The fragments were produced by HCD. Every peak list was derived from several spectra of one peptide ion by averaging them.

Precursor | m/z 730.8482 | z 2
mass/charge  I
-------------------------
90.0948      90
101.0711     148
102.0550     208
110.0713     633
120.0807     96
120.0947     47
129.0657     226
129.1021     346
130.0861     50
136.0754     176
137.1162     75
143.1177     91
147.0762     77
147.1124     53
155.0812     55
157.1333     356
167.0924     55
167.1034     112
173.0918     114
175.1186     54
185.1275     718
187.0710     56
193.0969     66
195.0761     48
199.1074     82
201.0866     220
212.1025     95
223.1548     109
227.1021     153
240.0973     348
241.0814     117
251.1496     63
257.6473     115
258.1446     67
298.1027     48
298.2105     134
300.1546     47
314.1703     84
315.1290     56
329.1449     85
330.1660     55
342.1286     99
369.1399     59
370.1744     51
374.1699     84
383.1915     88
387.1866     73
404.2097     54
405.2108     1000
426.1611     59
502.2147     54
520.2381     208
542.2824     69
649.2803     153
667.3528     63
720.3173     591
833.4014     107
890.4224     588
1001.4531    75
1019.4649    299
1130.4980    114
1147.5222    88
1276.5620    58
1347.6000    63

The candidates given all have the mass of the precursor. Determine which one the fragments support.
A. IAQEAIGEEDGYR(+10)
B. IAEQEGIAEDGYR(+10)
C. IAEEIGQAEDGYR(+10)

Best fit: B

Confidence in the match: 99%
Interpreted peaks:
ion	m/z
imm Q	101.0711
imm E	102.0550
imm Y	136.0754
a2	157.1333
AE-CO internal	173.0918
b2	185.1275
EG internal	187.0710
AE internal	201.0866
EGI internal	300.1546
b3	314.1703
QEG internal	315.1290
AEQ internal	329.1449
y3	405.2108
y4	520.2381
y5	649.2803
y6	720.3173
y7	833.4014
y8	890.4224
y9-H2O	1001.4531
y9	1019.4649
y10-NH3	1130.4980
y10	1147.5222
b12	1276.5620
y12	1347.6000